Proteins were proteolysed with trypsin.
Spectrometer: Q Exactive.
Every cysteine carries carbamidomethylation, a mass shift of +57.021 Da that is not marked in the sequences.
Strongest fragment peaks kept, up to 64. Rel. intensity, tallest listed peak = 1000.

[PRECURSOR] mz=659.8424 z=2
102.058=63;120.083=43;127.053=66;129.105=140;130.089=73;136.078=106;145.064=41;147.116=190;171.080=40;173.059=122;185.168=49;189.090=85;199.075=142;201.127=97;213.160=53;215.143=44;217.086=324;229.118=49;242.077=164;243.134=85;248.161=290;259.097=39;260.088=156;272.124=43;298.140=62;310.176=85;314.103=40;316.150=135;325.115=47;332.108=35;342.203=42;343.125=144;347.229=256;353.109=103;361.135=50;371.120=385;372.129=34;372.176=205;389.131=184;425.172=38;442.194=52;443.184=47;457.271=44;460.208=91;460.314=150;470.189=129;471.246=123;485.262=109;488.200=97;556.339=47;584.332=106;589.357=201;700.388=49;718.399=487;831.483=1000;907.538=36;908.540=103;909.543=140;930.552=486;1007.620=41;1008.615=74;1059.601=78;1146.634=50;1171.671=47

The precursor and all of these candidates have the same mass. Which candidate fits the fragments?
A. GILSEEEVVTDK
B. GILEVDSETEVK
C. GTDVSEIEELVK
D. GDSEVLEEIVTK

D; GDSEVLEEIVTK. The counts of b and y ions that match are 1 for A, 1 for B, 2 for C and 13 for D.

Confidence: 0.99
Identified fragments:
147.116  y1+
213.160  VL internal
229.118  EV internal
242.077  b3-H2O+
243.134  LE internal
248.161  y2+
260.088  b3+
298.140  SEV-H2O internal
316.150  SEV internal
332.108  DSE internal
342.203  EVL internal
347.229  y3+
361.135  a4+
371.120  b4-H2O+
372.176  LEE internal
389.131  b4+
457.271  y8-NH3++
460.208  a5+
460.314  y4+
470.189  b5-H2O+
471.246  EVLE internal
485.262  LEEI internal
488.200  b5+
589.357  y5+
700.388  y6-H2O+
718.399  y6+
831.483  y7+
930.552  y8+
1059.601  y9+
1146.634  y10+